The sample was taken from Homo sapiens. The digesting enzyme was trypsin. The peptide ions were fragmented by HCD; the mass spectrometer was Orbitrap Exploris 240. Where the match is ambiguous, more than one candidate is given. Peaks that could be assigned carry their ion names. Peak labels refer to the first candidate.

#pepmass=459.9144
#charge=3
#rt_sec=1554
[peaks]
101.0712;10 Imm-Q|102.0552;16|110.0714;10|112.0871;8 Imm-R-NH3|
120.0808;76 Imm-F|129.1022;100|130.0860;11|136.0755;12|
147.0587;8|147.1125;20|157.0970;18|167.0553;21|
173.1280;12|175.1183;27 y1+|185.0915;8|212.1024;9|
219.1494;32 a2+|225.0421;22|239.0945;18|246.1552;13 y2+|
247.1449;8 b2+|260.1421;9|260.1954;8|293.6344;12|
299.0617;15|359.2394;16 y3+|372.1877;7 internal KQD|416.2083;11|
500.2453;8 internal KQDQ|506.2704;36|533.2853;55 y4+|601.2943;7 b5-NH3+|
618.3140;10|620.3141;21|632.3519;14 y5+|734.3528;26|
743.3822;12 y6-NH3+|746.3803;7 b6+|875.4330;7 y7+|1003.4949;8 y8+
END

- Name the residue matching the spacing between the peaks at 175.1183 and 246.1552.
  The step is 71.0369; alanine (A) has residue mass 71.0371 and matches it.

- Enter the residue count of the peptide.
  Number of residues: 11.

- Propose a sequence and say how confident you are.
    FVKQDQVC[Propionamide]IAR: good

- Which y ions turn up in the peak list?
  y1, y2, y3, y4, y5, y7 and y8.